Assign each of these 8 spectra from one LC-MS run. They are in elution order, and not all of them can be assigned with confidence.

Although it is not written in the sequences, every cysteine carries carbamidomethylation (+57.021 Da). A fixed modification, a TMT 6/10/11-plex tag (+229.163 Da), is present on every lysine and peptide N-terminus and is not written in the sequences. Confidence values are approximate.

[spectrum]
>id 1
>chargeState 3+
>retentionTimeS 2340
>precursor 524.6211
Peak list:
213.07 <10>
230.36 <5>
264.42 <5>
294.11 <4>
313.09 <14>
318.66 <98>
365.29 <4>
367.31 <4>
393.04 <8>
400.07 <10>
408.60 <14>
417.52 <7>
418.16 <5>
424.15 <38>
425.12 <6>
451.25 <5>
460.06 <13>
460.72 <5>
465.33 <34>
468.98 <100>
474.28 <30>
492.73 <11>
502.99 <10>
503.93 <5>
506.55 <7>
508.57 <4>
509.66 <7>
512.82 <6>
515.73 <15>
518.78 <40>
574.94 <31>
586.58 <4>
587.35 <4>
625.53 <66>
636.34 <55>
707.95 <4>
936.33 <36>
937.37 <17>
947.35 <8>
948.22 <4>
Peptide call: GHPDPTLPQPQR, probability 0.99
Measured neutral mass: 1570.841 Da
Labelled peaks: 213.07 [b2++] | 313.09 [y5++] | 318.66 [b4++] | 367.31 [b5++] | 400.07 [y3] | 408.60 [b6-H2O++] | 417.52 [b6++] | 424.15 [b2] | 425.12 [b2 iso1] | 460.06 [y8-H2O++ or y8-NH3++] | 465.33 [b7-H2O++] | 468.98 [y8++] | 474.28 [b7++] | 502.99 [b3-H2O] | 518.78 [parent-H2O+++] | 574.94 [y10++] | 625.53 [y5] | 636.34 [b4] | 936.33 [y8] | 937.37 [y8 iso1] | 947.35 [b7] | 948.22 [b7 iso1]

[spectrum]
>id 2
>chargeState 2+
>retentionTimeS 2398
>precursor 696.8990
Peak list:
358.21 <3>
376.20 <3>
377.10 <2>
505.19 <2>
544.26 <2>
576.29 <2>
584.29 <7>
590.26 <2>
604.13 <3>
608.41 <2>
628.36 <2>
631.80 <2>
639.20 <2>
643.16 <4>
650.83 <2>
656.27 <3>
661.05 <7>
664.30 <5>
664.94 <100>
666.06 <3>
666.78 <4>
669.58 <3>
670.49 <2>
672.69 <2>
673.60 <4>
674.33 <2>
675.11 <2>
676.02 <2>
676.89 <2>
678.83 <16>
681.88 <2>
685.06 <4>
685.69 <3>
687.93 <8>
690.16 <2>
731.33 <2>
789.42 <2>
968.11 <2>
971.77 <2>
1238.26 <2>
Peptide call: M[Oxidation]QVANIDK, probability 0.35; or M[Oxidation]LNGAGLDK, probability 0.30
The fragments do not clearly separate these candidates.
Measured neutral mass: 1391.783 Da
Labelled peaks, assuming the first: 358.21 [y1-H2O] | 376.20 [y1] | 505.19 [b2] | 576.29 [a3] | 687.93 [parent-H2O++]

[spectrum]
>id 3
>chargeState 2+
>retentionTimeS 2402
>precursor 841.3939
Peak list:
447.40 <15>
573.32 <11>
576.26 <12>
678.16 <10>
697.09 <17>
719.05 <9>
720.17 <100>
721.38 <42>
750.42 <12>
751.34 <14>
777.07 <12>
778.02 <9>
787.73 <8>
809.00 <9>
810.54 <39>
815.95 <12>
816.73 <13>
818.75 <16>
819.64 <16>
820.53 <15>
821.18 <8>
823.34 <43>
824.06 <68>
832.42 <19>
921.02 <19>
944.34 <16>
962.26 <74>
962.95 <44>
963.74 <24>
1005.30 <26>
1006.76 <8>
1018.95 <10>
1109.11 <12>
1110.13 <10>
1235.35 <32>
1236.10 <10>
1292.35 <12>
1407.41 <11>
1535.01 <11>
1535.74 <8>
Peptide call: TELM[Oxidation]PSTTEGDQQ, probability 0.99
Measured neutral mass: 1680.773 Da
Labelled peaks: 573.32 [b3] | 576.26 [y5] | 720.17 [b4] | 832.42 [parent-H2O++] | 962.26 [y9] | 1005.30 [b7] | 1109.11 [y10] | 1110.13 [y10 iso1] | 1235.35 [b9] | 1292.35 [b10] | 1407.41 [b11] | 1535.74 [b12]

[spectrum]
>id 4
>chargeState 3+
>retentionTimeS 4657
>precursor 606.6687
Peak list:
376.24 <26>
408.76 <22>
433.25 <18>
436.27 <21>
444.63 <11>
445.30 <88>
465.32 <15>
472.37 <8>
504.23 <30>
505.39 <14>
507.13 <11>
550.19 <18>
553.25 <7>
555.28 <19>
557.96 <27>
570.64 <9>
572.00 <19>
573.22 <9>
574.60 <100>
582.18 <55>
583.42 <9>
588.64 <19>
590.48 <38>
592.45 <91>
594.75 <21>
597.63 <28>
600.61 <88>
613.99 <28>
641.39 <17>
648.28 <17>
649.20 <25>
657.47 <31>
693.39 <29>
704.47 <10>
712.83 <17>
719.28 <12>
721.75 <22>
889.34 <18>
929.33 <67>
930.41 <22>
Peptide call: GSESEPLPTVSEK, probability 0.99
Measured neutral mass: 1816.984 Da
Labelled peaks: 376.24 [y1] | 408.76 [b6++] | 445.30 [y6++] | 465.32 [b7++] | 550.19 [y8++] | 555.28 [b9-H2O++] | 590.48 [b4] | 592.45 [y3] | 600.61 [parent-H2O+++] | 613.99 [b10++] | 657.47 [b11++] | 719.28 [b5] | 721.75 [b12++] | 889.34 [y6] | 929.33 [b7] | 930.41 [b7 iso1]

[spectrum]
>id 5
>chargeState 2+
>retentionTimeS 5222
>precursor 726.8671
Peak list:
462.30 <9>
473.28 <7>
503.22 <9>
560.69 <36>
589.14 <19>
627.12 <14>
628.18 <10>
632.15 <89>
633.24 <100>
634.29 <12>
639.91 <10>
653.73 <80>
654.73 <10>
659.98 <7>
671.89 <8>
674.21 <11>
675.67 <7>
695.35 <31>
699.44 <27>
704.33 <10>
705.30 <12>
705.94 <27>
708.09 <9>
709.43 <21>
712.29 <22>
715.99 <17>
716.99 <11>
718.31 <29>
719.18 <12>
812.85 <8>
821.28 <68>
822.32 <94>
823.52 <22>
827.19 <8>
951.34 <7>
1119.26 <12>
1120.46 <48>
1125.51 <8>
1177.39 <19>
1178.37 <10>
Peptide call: LCEPPPPVGEE, probability 0.90
Measured neutral mass: 1451.720 Da
Labelled peaks: 503.22 [b2] | 627.12 [y6] | 632.15 [b3] | 821.28 [y8]

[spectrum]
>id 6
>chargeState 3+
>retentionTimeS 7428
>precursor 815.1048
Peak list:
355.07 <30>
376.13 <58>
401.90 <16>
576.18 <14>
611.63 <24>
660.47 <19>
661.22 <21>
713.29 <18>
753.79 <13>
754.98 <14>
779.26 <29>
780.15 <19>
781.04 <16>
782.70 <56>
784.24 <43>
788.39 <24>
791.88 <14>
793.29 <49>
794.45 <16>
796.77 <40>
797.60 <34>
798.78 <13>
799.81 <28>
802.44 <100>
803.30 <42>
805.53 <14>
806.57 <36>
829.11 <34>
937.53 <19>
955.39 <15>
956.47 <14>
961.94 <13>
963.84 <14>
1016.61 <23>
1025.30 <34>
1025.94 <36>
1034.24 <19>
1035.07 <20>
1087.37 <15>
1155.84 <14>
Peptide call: SSLVSAYSQSVSDTPESIK, probability 0.90
Measured neutral mass: 2442.293 Da
Labelled peaks: 376.13 [y1 or a2] | 401.90 [y5++] | 576.18 [y3] | 713.29 [b12++] | 753.79 [y12++] | 802.44 [y5] | 803.30 [y5 iso1] | 937.53 [b7] | 963.84 [y16++]

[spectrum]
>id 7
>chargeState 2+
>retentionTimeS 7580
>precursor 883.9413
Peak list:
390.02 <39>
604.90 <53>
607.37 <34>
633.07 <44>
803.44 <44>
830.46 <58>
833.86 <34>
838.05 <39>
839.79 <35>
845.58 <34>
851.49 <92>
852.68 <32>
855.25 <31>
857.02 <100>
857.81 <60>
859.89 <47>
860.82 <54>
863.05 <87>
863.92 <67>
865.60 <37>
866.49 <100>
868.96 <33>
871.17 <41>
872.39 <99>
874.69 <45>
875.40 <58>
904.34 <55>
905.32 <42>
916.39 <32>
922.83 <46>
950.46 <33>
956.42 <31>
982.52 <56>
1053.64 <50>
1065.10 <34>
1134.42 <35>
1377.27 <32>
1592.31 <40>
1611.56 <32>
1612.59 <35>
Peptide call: CGWTESPLFVGER, probability 0.99
Measured neutral mass: 1765.868 Da
Labelled peaks: 390.02 [b1] | 607.37 [y5] | 633.07 [b3] | 863.05 [b5] | 874.69 [parent-H2O++] | 904.34 [y8] | 1134.42 [y10] | 1377.27 [y12]

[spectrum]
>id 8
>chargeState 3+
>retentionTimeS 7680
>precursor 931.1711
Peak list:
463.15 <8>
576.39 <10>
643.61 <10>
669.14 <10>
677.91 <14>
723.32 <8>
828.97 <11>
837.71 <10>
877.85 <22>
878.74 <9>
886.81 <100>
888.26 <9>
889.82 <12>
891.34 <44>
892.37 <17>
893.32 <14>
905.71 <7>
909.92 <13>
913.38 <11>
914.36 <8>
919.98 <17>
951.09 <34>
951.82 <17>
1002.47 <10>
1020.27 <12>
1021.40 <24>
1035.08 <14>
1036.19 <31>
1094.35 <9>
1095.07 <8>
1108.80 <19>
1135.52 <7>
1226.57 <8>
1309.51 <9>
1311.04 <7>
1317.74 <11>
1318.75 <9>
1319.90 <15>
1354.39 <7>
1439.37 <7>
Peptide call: RNGLLSNQLQSSEDEPAFISK, probability 0.90
Measured neutral mass: 2790.491 Da
Labelled peaks: 463.15 [y2] | 576.39 [y3] | 723.32 [y4] | 828.97 [b13++] | 886.81 [b14++] | 891.34 [y6] | 892.37 [y6 iso1] | 951.09 [b15++] | 1002.47 [y7-H2O] | 1020.27 [y7] | 1035.08 [b17++] | 1094.35 [b8-H2O] | 1108.80 [b18++ or y18-H2O++] | 1135.52 [y8]

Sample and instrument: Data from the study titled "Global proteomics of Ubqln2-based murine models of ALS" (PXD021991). Species in the dataset: Homo sapiens and Mus musculus. Sample conditions: material: hippocampus; tmt channels: Ubqln2 knockout and wild type littermates mixed; method: TMT10-plex SPS-MS3, Orbitrap Fusion; fraction: 8. Proteins were cut into peptides with trypsin. Precursors were fragmented using CID. Expect fragment mass errors of up to 0.5 m/z.